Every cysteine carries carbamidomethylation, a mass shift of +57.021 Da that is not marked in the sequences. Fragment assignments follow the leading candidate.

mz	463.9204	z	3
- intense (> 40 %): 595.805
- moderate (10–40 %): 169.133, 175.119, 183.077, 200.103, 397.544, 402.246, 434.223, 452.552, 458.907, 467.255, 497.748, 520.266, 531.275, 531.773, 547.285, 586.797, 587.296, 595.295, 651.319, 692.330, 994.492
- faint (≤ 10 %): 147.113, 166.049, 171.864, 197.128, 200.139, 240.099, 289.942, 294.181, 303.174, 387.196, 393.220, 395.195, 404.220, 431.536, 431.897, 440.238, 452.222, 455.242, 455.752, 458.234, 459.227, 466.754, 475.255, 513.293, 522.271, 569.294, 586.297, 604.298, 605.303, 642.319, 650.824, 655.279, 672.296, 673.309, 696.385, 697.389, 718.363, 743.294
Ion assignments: 175.119 y1, 393.220 y3, 692.330 y6, 994.492 y9, 497.748 y9++, 547.285 y10++, 595.805 y11++, 397.544 y11+++, 440.238 y12+++, 200.139 b2, 455.752 b9++, 586.797 y11-H2O++, 587.296 y11-NH3++
Likeliest peptide: AKPVSSKPDSAFR
Probability correct: 99%
Modified residues: none | Chemical formula: C61H100N18O19 | Share of listed intensity explained: 38% | Bond coverage: 8 of 12 | Order not fixed by the main ion series: S5-K7, P8-D9, A11-F12

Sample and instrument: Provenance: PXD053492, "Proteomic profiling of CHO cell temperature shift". Species sampled: Cricetulus griseus. Sample details: strain: CHO-K1 (monoclonal antibody producing); material: cells; medium: SFM-II; treatment: 37 °C (no shift). Protein cleavage by trypsin. The fragmentation method was HCD, and the measurements were made on Orbitrap Eclipse.